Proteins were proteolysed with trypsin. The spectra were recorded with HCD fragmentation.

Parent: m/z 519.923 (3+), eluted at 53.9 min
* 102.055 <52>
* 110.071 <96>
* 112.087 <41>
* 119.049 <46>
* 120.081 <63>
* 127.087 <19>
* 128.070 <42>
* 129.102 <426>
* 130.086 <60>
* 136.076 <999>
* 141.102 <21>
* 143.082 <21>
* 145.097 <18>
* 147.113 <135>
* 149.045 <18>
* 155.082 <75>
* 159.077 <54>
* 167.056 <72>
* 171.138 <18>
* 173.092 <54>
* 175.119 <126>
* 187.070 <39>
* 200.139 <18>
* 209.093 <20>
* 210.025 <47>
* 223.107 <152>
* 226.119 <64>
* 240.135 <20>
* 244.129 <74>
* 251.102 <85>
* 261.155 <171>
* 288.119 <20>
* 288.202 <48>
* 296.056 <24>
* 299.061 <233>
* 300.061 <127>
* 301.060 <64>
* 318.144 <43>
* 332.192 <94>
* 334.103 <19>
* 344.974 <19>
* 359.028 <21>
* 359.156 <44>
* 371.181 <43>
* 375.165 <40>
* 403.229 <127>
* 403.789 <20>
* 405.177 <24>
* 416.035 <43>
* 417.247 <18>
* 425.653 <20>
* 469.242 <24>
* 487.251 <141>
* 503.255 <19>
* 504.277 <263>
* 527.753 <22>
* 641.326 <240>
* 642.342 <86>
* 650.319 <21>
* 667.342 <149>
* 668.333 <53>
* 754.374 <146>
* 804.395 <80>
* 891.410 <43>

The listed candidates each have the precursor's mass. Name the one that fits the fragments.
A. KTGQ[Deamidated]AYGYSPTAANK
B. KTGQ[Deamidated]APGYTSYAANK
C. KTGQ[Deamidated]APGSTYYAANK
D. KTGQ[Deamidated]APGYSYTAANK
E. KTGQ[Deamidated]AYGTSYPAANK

D, that is, KTGQ[Deamidated]APGYSYTAANK.

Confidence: secure
Fragment matches: 127.087 = int. PG-CO | 129.102 = y1-H2O | 130.086 = y1-NH3 | 136.076 = imm(Y) | 143.082 = int. AA | 145.097 = int. TA-CO | 147.113 = y1 | 155.082 = int. PG | 159.077 = int. TG | 173.092 = int. TA | 187.070 = int. GQ[Deamidated] | 223.107 = int. YS-CO | 226.119 = int. APG | 244.129 = b5²⁺ | 251.102 = int. YS | 261.155 = y2 | 288.119 = int. TGQ[Deamidated] | 318.144 = int. PGY | 332.192 = y3 | 359.156 = int. TGQ[Deamidated]A | 403.229 = y4 | 405.177 = int. PGYS | 469.242 = b5-H2O | 487.251 = b5 | 504.277 = y5 | 641.326 = b7 | 650.319 = y6-NH3 | 667.342 = y6 | 754.374 = y7 | 804.395 = b8